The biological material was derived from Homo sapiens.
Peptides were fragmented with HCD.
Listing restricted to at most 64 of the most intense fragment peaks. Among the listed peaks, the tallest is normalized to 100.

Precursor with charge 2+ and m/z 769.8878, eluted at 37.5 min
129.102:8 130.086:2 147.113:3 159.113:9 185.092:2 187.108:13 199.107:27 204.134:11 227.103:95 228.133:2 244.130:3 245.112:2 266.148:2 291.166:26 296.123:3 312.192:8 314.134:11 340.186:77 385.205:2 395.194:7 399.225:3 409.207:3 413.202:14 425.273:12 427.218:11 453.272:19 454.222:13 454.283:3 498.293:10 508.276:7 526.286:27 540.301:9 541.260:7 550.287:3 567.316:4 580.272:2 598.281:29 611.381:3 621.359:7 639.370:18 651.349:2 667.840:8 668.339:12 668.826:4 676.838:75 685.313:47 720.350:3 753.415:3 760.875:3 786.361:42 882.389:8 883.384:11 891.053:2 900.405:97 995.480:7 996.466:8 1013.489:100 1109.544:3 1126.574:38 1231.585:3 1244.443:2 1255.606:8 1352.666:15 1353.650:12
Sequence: VSPEILNTSGSYSGK
Conf.: 99%
Alternatives: none in contention
PTMs: none
Chemical formula: C66H107N17O25
Theoretical neutral mass: 1537.7624 Da
Matched intensity: 90%
Cleavages seen: 13 of 14
Organism: Homo sapiens
Ion assignments:
ion	m/z
y(1)	147.113
y(2)	204.134
y(3)	291.166
y(5)	541.260
y(6)	598.281
y(7)	685.313
y(8)	786.361
y(9)	900.405
y(10)	1013.489
y(11)	1126.574
y(12)	1255.606
y(13)	1352.666
y(13)(2+)	676.838
y(14)(2+)	720.350
b(2)	187.108
b(4)	413.202
b(5)	526.286
b(6)	639.370
b(7)	753.415
y(1)-18	129.102
y(1)-17	130.086
y(6)-18	580.272
y(9)-18	882.389
y(9)-17	883.384
y(10)-18	995.480
y(10)-17	996.466
y(11)-17	1109.544
b(3)-18	266.148
b(4)-18	395.194
b(5)-18	508.276
b(6)-18	621.359
b(12)-17	1231.585
a(2)	159.113
a(4)	385.205
a(5)	498.293
parent-18(2+)	760.875
int. SP	185.092
int. PE-28	199.107
int. PE	227.103
int. LN	228.133
int. SPE-18	296.123
int. SPE	314.134
int. PEI	340.186
int. SPEI	427.218
int. PEIL	453.272
int. PEILN	567.316